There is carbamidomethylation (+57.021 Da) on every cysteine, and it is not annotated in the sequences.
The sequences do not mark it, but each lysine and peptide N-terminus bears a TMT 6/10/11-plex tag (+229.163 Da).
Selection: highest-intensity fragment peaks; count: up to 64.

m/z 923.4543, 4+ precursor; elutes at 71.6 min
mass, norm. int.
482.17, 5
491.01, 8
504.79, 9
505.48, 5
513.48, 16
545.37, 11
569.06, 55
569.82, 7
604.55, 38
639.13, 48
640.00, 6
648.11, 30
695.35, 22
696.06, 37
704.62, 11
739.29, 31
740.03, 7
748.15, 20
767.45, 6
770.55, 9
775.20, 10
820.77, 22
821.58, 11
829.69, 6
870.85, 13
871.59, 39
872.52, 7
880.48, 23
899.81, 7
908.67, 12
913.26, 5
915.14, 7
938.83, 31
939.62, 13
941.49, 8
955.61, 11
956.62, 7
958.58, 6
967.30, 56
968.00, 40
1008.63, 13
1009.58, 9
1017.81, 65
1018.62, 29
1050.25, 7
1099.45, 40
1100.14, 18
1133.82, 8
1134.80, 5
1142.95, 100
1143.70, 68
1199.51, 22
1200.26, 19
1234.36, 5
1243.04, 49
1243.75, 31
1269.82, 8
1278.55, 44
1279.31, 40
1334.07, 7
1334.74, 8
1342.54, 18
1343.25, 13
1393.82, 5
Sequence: EWPQTHQASISYTGPTERPPNEPEETPVQR
Match probability: 0.99
Molecular formula: C158[13C]4H245N44[15N]O54
Monoisotopic mass: 3689.7913 Da
Precursor mass error: -0.9 ppm
Matched intensity: 53%
Backbone bonds with an ion: 14 of 29
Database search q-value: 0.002
Protein match: Acylglycerol kinase, mitochondrial (AGK, Q53H12)
Location: 243-272
Measured neutral mass: 3689.788 Da
Order not shown by the fragments: E1-W2, P3-Q4, P15-E17, R18-E22, P23-R30
Annotation: 1142.95: y20++; 1017.81: y18++; 967.30: y17++; 569.06: b7++; 1243.04: y22++; 1278.55: y23++; 1099.45: y19++; 871.59: b5+; 604.55: b8++; 938.83: y16++; 648.11: b9++; 1199.51: y21++; 748.15: b11++; 1342.54: y24++; 1008.63: b6+ or y18-H2O++; 908.67: b14++; 955.61: y8+; 704.62: b10++; 545.37: b2+; 775.20: y13++; 504.79: b6++; 770.55: b4+; 872.52: b5+ iso1; 956.62: y8+ iso1; 829.69: b12++

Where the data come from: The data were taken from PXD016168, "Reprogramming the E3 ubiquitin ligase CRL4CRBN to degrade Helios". Origin (species): Homo sapiens. Recorded for this sample: run type: fraction series; strain: Jurkat; material: cells; health: T-cell acute lymphoblastic leukemia cell line; time: 4 hours; tmt channels: vehicle (DMSO) x3, ALV1 1 µM, ALV2 1 µM; fraction: 15. Cleavage enzyme: trypsin. Tandem mass spectra were obtained on Orbitrap Fusion Lumos by means of CID fragmentation. Low-resolution MS/MS; allow 0.5 m/z on fragment masses.